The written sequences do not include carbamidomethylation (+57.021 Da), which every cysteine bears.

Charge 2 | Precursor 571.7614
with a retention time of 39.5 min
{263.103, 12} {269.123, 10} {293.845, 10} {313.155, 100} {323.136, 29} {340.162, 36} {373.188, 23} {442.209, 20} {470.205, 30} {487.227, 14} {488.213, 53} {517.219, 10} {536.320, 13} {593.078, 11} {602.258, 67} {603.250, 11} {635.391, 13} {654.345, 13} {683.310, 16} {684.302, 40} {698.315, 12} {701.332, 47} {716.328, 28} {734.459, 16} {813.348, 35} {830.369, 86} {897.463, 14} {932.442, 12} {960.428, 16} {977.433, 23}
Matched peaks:
263.103	int(FD)
269.123	b3
313.155	y2
323.136	b4-NH3
340.162	b4
373.188	int(PGAF)
470.205	b5-NH3
487.227	b5
488.213	int(PGAFD)
602.258	b6
683.310	b7-H2O
684.302	b7-NH3
701.332	b7
813.348	b8-NH3
830.369	b8
977.433	b9
Proposed sequence: NPGAFDVEFF (99%)
Modifications: none | Precursor error: +0.2 ppm | Intensity explained: 76% | Taxon: Myxococcus xanthus | Order not fixed by the main ion series: N1-G3

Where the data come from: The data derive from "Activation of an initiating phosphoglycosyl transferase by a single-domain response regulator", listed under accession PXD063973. Species of origin: Myxococcus xanthus DK 1622. Conditions of this sample: strain: DK1622 background; material: cells. The proteins had been digested by trypsin. Run on Orbitrap Exploris 480, fragmented with HCD.